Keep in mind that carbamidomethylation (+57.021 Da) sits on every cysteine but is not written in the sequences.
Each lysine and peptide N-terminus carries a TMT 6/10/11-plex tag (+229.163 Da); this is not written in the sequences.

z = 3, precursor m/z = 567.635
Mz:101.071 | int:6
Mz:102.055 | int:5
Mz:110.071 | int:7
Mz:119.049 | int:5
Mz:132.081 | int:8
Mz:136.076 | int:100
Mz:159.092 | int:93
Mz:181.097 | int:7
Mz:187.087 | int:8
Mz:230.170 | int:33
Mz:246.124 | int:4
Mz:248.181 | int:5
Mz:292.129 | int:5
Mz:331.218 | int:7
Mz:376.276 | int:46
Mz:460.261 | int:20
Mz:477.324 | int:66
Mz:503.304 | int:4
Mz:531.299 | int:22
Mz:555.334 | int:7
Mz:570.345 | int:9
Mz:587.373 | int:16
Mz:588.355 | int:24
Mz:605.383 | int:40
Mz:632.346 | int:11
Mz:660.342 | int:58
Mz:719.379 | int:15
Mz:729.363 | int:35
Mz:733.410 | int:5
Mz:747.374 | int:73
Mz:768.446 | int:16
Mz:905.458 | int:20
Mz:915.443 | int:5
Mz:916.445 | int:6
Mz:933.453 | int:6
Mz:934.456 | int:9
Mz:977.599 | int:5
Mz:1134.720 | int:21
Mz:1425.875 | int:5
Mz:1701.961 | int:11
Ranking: {"TEAESWYQTK": "very strong"}
Monoisotopic mass: 1699.8823 Da
Matched intensity: 86%
Bond coverage: 9 of 9
Species: Homo sapiens
Neutral mass: 1699.883 Da
Residues the ladder does not order: none
Fragment ions:
Mz:101.071 | int:6 | annotation:Q immonium
Mz:102.055 | int:5 | annotation:E immonium
Mz:110.071 | int:7 | annotation:unknown
Mz:119.049 | int:5 | annotation:unknown
Mz:132.081 | int:8 | annotation:unknown
Mz:136.076 | int:100 | annotation:Y immonium
Mz:159.092 | int:93 | annotation:W immonium
Mz:181.097 | int:7 | annotation:unknown
Mz:187.087 | int:8 | annotation:unknown
Mz:230.170 | int:33 | annotation:whole tag
Mz:246.124 | int:4 | annotation:unknown
Mz:248.181 | int:5 | annotation:unknown
Mz:292.129 | int:5 | annotation:int. YQ
Mz:331.218 | int:7 | annotation:b1+
Mz:376.276 | int:46 | annotation:y1+
Mz:460.261 | int:20 | annotation:b2+
Mz:477.324 | int:66 | annotation:y2+
Mz:503.304 | int:4 | annotation:a3+
Mz:531.299 | int:22 | annotation:b3+
Mz:555.334 | int:7 | annotation:unknown
Mz:570.345 | int:9 | annotation:unknown
Mz:587.373 | int:16 | annotation:y3-H2O+
Mz:588.355 | int:24 | annotation:y3-NH3+
Mz:605.383 | int:40 | annotation:y3+
Mz:632.346 | int:11 | annotation:a4+
Mz:660.342 | int:58 | annotation:b4+
Mz:719.379 | int:15 | annotation:a5+
Mz:729.363 | int:35 | annotation:b5-H2O+
Mz:733.410 | int:5 | annotation:unknown
Mz:747.374 | int:73 | annotation:b5+
Mz:768.446 | int:16 | annotation:y4+
Mz:905.458 | int:20 | annotation:a6+
Mz:915.443 | int:5 | annotation:b6-H2O+
Mz:916.445 | int:6 | annotation:unknown
Mz:933.453 | int:6 | annotation:b6+
Mz:934.456 | int:9 | annotation:unknown
Mz:977.599 | int:5 | annotation:unknown
Mz:1134.720 | int:21 | annotation:unknown
Mz:1425.875 | int:5 | annotation:unknown
Mz:1701.961 | int:11 | annotation:unknown

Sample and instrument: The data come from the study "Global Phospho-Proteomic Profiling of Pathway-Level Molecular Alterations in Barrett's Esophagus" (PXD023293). This one is from Homo sapiens. Proteins were digested with trypsin. Instrument of acquisition: Q Exactive HF-X. Fragment peaks have been charge-reduced to 1+ wherever their charge could be determined.